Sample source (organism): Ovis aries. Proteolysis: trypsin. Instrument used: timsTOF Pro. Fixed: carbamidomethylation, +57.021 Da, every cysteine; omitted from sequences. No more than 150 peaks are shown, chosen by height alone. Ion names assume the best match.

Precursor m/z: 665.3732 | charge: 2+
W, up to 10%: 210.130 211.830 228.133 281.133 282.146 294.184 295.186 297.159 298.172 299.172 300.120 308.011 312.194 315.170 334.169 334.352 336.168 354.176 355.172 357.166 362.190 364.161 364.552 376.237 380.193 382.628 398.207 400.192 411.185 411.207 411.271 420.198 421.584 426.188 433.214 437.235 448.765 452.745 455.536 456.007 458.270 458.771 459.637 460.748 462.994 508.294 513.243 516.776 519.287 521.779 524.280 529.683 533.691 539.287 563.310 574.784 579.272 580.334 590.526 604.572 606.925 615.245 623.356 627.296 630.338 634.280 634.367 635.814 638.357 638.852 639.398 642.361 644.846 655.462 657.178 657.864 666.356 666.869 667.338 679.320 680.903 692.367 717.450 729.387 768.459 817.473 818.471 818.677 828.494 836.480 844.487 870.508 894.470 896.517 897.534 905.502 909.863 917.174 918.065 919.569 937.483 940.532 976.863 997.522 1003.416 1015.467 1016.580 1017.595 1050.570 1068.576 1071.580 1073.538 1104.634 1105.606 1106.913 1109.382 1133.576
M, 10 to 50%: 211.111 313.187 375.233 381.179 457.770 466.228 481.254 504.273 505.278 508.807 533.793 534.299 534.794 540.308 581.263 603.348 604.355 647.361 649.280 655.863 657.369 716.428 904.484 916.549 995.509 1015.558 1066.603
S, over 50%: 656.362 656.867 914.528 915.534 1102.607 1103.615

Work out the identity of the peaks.
211.111 b2-NH3, 228.133 b2, 297.159 b3-H2O, 315.170 b3, 375.233 y3, 376.237 y3 M+1, 398.207 b4-H2O, 448.765 y8-H2O 2+, 457.770 y8 2+, 458.270 y8 2+ M+1, 458.771 y8 2+ M+2, 504.273 y4, 505.278 y4 M+1, 508.294 y9 2+, 603.348 y5, 604.355 y5 M+1, 656.362 p-H2O 2+, 656.867 p-H2O 2+ M+1, 657.369 p-H2O 2+ M+2, 657.864 p-H2O 2+ M+3, 716.428 y6, 817.473 y7, 896.517 y8-H2O, 914.528 y8, 915.534 y8 M+1, 937.483 b9-H2O, 1015.558 y9, 1050.570 b10-H2O, 1068.576 b10, 1102.607 y10

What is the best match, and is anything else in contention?
QVSTPTLVEISR
Confidence: very high

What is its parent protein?
Albumin (ALB, P14639), residues 440 to 451 (other genes whose proteins hold it: 1).